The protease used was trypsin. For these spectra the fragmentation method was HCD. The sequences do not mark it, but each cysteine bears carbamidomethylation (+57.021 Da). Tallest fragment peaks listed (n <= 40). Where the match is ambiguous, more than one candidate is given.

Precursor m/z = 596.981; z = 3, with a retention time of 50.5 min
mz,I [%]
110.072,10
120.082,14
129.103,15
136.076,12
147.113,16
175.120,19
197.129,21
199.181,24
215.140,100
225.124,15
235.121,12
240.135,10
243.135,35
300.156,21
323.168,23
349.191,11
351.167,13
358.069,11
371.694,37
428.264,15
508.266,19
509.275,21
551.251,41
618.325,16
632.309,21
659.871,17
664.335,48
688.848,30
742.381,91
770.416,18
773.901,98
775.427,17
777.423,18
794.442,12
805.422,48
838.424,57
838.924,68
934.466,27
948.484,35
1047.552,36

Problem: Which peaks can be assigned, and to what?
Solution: [(175.120, "y1"), (508.266, "y3"), (323.168, "y4 2+"), (742.381, "y5"), (371.694, "y5 2+"), (632.309, "y9 2+"), (688.848, "y10 2+"), (773.901, "y12 2+"), (838.424, "y13 2+"), (243.135, "b2"), (300.156, "b3"), (1047.552, "b9"), (225.124, "b2-H2O"), (215.140, "a2"), (235.121, "int. PH"), (110.072, "imm. H"), (120.082, "imm. F"), (136.076, "imm. Y"), (838.924, "y13 2+ M+1")]

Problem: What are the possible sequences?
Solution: IEGLISYRDPHFWR
Confidence: confident, 98%

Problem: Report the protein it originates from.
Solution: Proton-coupled zinc antiporter SLC30A5 (SLC30A5, Q8TAD4), residues 670 to 683.

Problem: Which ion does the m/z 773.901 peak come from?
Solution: The annotation at m/z 773.901 is y12 2+, which stands for the last 12 residues (GLISYRDPHFWR), charge 2+.

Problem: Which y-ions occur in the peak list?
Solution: y1, y3, y4, y5, y9, y10, y12 and y13.

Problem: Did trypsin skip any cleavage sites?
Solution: 1 altogether: after R8.